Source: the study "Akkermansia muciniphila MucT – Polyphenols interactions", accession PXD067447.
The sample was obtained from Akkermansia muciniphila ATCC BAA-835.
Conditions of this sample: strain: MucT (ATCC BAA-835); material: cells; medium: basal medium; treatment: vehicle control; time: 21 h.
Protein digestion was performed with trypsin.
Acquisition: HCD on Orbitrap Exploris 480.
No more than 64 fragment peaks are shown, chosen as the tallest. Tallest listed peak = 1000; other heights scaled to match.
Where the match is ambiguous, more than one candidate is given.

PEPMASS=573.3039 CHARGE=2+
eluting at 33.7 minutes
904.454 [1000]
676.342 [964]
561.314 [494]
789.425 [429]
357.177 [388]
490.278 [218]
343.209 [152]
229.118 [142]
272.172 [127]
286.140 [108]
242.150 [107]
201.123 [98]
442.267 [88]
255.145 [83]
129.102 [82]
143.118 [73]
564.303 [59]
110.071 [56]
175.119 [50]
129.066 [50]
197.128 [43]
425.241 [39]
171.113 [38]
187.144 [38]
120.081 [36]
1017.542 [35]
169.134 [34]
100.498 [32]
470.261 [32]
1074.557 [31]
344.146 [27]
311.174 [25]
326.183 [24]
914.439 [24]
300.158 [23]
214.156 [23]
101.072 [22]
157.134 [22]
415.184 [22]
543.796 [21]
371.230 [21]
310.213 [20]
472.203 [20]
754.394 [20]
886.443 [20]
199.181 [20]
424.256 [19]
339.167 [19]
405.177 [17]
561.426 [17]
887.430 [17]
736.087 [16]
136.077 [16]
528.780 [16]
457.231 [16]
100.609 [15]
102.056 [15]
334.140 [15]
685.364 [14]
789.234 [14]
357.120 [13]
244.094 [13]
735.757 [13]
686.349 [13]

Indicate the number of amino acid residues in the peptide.
Peptide length = 11 residues.

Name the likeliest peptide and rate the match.
AGIDIDAFAPR (firm, 99%)

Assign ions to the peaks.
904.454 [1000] y8
676.342 [964] y6
561.314 [494] y5
789.425 [429] y7
357.177 [388] b4
490.278 [218] y4
343.209 [152] y3
229.118 [142] int(ID)
272.172 [127] y2
286.140 [108] int(GID)
242.150 [107] b3
201.123 [98] int(ID-CO)
442.267 [88] a5
255.145 [83] y2-NH3
129.102 [82] ?
143.118 [73] int(GI-CO)
564.303 [59] ?
110.071 [56] ?
175.119 [50] y1
129.066 [50] b2
197.128 [43] ?
425.241 [39] ?
171.113 [38] int(GI)
187.144 [38] ?
120.081 [36] immonium F
1017.542 [35] y9
169.134 [34] ?
100.498 [32] ?
470.261 [32] b5
1074.557 [31] y10
344.146 [27] int(DID)
311.174 [25] ?
326.183 [24] y3-NH3
914.439 [24] ?
300.158 [23] int(IDA)
214.156 [23] a3
101.072 [22] a2
157.134 [22] ?
415.184 [22] int(DIDA)
543.796 [21] ?
371.230 [21] ?
310.213 [20] ?
472.203 [20] ?
754.394 [20] ?
886.443 [20] y8-H2O
199.181 [20] ?
424.256 [19] ?
339.167 [19] b4-H2O
405.177 [17] int(DAFA)
561.426 [17] ?
887.430 [17] y8-NH3
736.087 [16] ?
136.077 [16] ?
528.780 [16] y10-H2O++
457.231 [16] int(IDID)
100.609 [15] ?
102.056 [15] ?
334.140 [15] int(DAF)
685.364 [14] ?
789.234 [14] ?
357.120 [13] ?
244.094 [13] ?
735.757 [13] ?
686.349 [13] ?

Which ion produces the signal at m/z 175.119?
m/z 175.119 is assigned as y1, that is, the last residue (R), charge 1+.

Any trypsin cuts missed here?
No missed cleavages.